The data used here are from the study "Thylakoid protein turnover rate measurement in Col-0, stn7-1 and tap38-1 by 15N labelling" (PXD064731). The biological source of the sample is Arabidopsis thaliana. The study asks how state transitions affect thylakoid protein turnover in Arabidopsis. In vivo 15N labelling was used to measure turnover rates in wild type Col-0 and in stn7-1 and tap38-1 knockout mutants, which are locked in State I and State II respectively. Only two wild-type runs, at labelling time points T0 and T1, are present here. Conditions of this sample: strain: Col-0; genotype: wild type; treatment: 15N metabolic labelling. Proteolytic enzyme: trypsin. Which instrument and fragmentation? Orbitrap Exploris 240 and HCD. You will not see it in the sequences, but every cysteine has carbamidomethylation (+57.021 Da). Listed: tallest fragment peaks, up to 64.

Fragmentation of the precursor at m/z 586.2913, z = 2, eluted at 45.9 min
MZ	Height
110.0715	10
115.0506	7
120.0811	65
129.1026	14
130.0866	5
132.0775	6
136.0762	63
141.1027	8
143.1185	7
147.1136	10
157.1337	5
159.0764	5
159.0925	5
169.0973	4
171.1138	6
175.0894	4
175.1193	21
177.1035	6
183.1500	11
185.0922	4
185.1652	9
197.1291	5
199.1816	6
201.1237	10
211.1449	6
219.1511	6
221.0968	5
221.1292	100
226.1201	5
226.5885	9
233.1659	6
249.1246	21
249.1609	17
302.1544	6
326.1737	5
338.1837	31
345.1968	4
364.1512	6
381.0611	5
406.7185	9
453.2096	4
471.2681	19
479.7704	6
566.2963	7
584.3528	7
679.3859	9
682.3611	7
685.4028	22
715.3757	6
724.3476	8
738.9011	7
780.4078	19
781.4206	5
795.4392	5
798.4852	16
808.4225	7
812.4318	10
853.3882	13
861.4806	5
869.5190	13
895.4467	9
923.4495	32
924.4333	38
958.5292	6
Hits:
#1 TFDEIIDYR (99%)
Monoisotopic mass: 1170.5557 Da
Explained intensity: 45%
Bonds covered: 7 of 8
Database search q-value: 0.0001
Stretches of unproven order: T1-F2
Fragment matches: 120.0811 (immonium F); 136.0762 (immonium Y); 175.1193 (y1); 221.1292 (a2); 249.1246 (b2); 338.1837 (y2); 364.1512 (b3); 453.2096 (y3); 566.2963 (y4); 679.3859 (y5); 808.4225 (y6); 923.4495 (y7)
Another precursor seems to contribute: LGMALTIPQAR, charge 2, m/z 585.84; its peaks: 171.1138 (b2); 302.1544 (b3); 471.2681 (y4); 584.3528 (y5); 685.4028 (y6); 798.4852 (y7); 869.5190 (y8)